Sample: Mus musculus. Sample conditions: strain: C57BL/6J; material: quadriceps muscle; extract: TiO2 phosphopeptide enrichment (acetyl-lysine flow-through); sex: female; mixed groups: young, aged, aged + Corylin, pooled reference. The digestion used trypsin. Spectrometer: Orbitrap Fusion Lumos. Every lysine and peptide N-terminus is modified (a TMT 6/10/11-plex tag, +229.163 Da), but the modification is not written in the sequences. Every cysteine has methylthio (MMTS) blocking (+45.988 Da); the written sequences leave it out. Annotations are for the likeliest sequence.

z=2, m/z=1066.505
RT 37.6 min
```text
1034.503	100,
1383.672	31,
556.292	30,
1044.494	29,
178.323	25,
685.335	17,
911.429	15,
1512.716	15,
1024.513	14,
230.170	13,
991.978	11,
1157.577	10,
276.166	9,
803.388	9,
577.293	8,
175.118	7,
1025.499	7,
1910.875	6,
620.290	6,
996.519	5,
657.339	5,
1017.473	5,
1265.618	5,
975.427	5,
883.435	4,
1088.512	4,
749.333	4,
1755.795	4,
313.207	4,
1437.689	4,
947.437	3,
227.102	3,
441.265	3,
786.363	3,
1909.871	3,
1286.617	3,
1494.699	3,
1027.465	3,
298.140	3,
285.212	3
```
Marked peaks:
ion	m/z
y1 +R	175.118
y2 +T	276.166
y5 +ATE	577.293
y7 +PE	803.388
y9 +GS	947.437
y10 +P	1044.494
y11 +L	1157.577
y12 +E	1286.617
y13 +P	1383.672
y14 +E	1512.716
y16 +QD	1755.795
b3 +M[Oxidation]QD	620.290
b4 +E	749.333
b6 +PE	975.427
b7 +L	1088.512
y7-NH3	786.363
y10-NH3	1027.465
y14-H2O	1494.699
b2-CH4SO	441.265
b3-CH4SO	556.292
b4-CH4SO	685.335
b6-CH4SO	911.429
b7-CH4SO	1024.513
b10-CH4SO	1265.618
p-CH4SO 2+	1034.503
int(PEA)	298.140
tag ion	230.170
Likeliest peptide: M[Oxidation]QDEPELPGSPEATETR - confident, 99%
Calculated monoisotopic mass: 2130.9942 Da | Matched intensity: 81% | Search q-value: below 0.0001 | Protein match: Junctional sarcoplasmic reticulum protein 1 (Jsrp1, Q3MI48) | Location: 201-217 | Precursor neutral mass: 2130.995 Da | Order not shown by the fragments: Q2-D3, G9-S10, P11-E12, A13-E15